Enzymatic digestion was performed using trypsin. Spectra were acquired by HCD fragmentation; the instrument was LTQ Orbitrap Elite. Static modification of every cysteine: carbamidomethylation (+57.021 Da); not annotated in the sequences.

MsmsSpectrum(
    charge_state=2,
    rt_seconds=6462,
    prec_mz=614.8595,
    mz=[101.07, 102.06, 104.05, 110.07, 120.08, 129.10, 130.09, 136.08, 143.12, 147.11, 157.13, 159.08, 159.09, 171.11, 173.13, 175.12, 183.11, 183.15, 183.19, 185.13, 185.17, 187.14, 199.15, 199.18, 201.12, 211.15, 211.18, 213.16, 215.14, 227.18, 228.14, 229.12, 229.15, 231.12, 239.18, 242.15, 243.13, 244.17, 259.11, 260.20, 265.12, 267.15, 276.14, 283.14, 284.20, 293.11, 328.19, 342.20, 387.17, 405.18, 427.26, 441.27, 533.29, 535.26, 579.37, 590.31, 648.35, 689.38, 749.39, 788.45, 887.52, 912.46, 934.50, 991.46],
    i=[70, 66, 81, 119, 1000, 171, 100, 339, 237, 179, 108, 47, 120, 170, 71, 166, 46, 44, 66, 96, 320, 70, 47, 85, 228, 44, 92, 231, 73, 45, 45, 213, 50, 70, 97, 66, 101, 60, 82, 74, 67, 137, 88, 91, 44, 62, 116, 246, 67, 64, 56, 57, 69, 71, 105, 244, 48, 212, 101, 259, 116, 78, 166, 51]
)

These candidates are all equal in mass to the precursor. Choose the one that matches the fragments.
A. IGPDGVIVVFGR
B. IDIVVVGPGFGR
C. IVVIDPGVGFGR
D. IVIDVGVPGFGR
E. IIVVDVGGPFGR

Candidate B: IDIVVVGPGFGR. How many b and y ions match? 2 for A, 9 for B, 3 for C, 6 for D and 5 for E.

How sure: very strong
Annotated peaks: 120.08 immonium F, 175.12 y1, 201.12 a2, 229.12 b2, 328.19 int. DIV, 342.20 b3, 427.26 int. DIVV, 441.27 b4, 533.29 y5, 590.31 y6, 689.38 y7, 788.45 y8, 887.52 y9